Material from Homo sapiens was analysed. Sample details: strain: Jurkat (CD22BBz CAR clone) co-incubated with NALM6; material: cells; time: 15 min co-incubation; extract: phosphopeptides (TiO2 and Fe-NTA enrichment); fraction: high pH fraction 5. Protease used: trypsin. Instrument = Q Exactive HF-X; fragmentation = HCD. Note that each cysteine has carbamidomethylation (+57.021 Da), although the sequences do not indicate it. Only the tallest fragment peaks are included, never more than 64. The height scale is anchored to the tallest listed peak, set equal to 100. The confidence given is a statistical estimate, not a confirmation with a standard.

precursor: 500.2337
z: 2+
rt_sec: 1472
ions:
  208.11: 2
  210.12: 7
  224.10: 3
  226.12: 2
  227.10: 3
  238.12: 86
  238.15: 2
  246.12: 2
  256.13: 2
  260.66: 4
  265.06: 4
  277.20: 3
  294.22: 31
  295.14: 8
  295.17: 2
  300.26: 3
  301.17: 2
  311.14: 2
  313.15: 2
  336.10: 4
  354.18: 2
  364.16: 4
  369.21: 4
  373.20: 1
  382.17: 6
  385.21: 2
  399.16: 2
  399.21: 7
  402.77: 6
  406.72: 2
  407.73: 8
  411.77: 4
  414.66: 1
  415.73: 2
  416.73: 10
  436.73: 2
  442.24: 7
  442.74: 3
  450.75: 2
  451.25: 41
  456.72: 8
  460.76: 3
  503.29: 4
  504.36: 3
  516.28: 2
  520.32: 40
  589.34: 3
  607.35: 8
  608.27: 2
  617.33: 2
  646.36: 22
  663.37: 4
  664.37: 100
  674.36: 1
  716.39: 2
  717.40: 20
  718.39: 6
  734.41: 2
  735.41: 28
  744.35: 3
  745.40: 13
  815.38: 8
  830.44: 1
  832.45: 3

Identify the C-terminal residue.
Residue: arginine (R).

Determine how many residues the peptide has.
Length: 9 residues.

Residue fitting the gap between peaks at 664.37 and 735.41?
A gap of 71.04 fits alanine (A), residue mass 71.04.

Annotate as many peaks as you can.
{"664.37": "y6", "238.12": "b3-H3PO4", "451.25": "precursor-H3PO4²⁺", "520.32": "y4", "294.22": "y2", "735.41": "y7", "646.36": "y6-H2O", "717.40": "y7-H2O", "416.73": "y8²⁺", "607.35": "y5", "295.14": "b4-H3PO4", "407.73": "y8-H2O²⁺", "382.17": "b5-H3PO4", "336.10": "b3", "265.06": "b2", "260.66": "y4²⁺", "503.29": "y4-NH3", "589.34": "y5-H2O", "227.10": "internal-PE", "277.20": "y2-NH3", "608.27": "b7-H3PO4", "226.12": "internal-PAG", "313.15": "internal-PAGS", "295.17": "y5-H2O²⁺"}

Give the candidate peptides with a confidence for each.
S(+79.97)PAGSPELR(+6.02) (99%)